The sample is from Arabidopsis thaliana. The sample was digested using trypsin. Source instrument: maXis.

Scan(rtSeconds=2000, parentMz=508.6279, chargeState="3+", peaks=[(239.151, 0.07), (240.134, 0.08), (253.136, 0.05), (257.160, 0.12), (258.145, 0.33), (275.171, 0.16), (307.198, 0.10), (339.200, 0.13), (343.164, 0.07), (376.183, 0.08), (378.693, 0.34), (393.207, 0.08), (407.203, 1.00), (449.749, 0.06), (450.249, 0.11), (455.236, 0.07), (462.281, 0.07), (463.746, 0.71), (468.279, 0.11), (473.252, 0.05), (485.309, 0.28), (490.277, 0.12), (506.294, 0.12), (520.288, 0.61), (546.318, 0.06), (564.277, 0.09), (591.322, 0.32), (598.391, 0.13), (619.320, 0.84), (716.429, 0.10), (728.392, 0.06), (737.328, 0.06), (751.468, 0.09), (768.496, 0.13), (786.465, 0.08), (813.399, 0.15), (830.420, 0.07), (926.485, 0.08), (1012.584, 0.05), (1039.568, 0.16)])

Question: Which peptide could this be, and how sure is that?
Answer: RVSFEHGLLPIQK, probability 99%

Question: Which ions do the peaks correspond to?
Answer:
m/z 239.151: b2-NH3
m/z 257.160: y2-H2O
m/z 258.145: y2-NH3
m/z 275.171: y2
m/z 339.200: internal-PIQ
m/z 378.693: b6²⁺
m/z 407.203: b7²⁺
m/z 455.236: b8-NH3²⁺
m/z 462.281: a4
m/z 463.746: b8²⁺
m/z 468.279: y4-NH3
m/z 473.252: b4-NH3
m/z 485.309: y4
m/z 490.277: b4
m/z 520.288: b9²⁺
m/z 591.322: a5
m/z 598.391: y5
m/z 619.320: b5
m/z 751.468: y7-NH3
m/z 768.496: y7
m/z 813.399: b7
m/z 926.485: b8
m/z 1039.568: b9

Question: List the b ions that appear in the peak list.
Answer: b4, b5, b6, b7, b8 and b9.

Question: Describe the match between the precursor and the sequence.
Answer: The error is -0.1 ppm relative to the theoretical m/z of 508.6279.

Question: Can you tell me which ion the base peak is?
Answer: At m/z 407.203 the ion is b7²⁺, which denotes the first 7 residues (RVSFEHG), charge 2+.